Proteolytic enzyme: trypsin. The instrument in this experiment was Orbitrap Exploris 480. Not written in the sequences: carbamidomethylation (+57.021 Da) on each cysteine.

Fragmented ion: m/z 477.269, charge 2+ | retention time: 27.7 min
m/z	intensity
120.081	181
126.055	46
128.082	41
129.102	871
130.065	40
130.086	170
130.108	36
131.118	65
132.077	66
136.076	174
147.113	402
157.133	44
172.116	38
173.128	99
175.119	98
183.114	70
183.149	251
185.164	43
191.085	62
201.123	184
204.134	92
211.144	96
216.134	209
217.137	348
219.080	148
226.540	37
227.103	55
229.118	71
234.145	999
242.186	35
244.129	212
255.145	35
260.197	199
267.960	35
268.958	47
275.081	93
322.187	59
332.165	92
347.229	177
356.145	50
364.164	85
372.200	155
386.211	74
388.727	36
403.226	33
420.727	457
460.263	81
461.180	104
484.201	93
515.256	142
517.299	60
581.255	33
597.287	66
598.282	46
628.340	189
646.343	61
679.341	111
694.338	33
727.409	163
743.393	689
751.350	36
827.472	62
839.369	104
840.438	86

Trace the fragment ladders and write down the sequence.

The precursor is at m/z 477.269, its charge is 2+, and its neutral mass is 952.523 Da.

Take water plus a proton (19.018) as the start and read the y series from the C-terminus:
y1 147.113: +128.095 = K
y2 260.197: +113.084 = L/I
y4 517.299: +257.102 = a gap that may be A + W, or C(+57.02) + P, or E + Q (this step gives no order)
y5 646.343: +129.044 = E
y6 743.393: +97.050 = P
y7 840.438: +97.045 = P
Delta (MH+ - last y): 113.09 = L/I

In the b series, reading runs from the N-terminus and begins at a proton (1.007):
b2 211.144: +210.137 = a gap that may be L/I + P (this step gives no order)
b 694.338: +483.194 = a stretch of undetermined residues
What remains between the final b ion and the whole peptide (MH+, less water)? 241.18 = a gap that may be K + L/I (this step gives no order)

The steps fix LPPE{257.102}LK, where a mass stands for residues that they leave open. L is written for L/I.

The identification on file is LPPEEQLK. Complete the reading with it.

EQ weighs 257.101, for the gap of 257.102.
The peptide's calculated mass is 952.523 Da.

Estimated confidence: 99%
Peak identities:
147.11,y1
260.20,y2
517.30,y4
646.34,y5
743.39,y6
372.20,y6++
840.44,y7
420.73,y7++
211.14,b2
694.34,b6
129.10,y1-H2O
130.09,y1-NH3
242.19,y2-H2O
183.15,a2
356.15,internal-PEE
484.20,internal-PEEQ
581.26,internal-PPEEQ
597.29,internal-PEEQL